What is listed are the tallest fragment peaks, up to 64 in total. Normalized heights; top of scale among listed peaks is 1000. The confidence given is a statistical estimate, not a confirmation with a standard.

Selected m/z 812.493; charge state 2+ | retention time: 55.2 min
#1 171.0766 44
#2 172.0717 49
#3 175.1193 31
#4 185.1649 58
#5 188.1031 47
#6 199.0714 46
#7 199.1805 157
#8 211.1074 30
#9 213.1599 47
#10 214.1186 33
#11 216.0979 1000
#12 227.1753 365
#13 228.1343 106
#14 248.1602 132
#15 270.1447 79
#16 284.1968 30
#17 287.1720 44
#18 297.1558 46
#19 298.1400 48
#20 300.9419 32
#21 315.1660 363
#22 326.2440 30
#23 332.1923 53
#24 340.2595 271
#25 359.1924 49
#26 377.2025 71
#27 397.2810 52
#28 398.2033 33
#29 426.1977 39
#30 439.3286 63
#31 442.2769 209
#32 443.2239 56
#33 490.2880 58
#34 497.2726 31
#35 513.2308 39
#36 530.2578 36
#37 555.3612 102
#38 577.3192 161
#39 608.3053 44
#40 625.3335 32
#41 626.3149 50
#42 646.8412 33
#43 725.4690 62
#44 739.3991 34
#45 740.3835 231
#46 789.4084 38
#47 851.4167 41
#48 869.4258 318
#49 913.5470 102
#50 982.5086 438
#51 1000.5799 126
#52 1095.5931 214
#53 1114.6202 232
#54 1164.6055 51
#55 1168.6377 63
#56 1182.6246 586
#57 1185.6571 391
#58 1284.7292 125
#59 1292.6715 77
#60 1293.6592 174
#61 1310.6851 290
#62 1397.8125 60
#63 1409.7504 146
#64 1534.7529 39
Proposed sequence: LILVANSTSGIIGPIR - high
PTMs: none; Calculated monoisotopic mass: 1622.9719 Da; Share of listed intensity explained: 31%; Cleavages seen: 10 of 15; Measured neutral mass: 1622.971 Da
Fragment ions:
175.1193  y1
199.1805  a2
227.1753  b2
284.1968  internal LVA
326.2440  internal ILV
340.2595  b3
359.1924  internal TSGI
397.2810  internal ILVA
439.3286  b4
442.2769  y4
555.3612  y5
725.4690  y7
913.5470  y9
1000.5799  y10
1114.6202  y11
1168.6377  y12-NH3
1185.6571  y12
1284.7292  y13
1397.8125  y14
Looks chimeric with: TNVQSLLEYSLETK, 2+, precursor 812.93. Ions: b2 216.0979, y2 248.1602, b3 315.1660, y3 377.2025, b4 443.2239, y4 490.2880, b5 530.2578, y5 577.3192, y6 740.3835, y7 869.4258, y8 982.5086, y9 1095.5931, y10 1182.6246, y11 1310.6851, y12 1409.7504

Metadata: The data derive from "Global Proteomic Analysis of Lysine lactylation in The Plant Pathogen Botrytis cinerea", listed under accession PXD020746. Proteome-wide survey of lysine lactylation in the necrotrophic plant pathogen Botrytis cinerea. Mycelial proteins from a pooled set of cultures were digested, lactylated peptides were enriched with a pan anti-lactyllysine antibody and identified by LC-MS/MS; there is no comparison between conditions. Sample conditions: organism: Botrytis cinerea; strain: B05.10; material: mycelium; genotype: wild type; medium: YEPD; extract: anti-lactyllysine enriched tryptic peptides. Protease used: trypsin. Spectra from Q Exactive HF, fragmentation method HCD.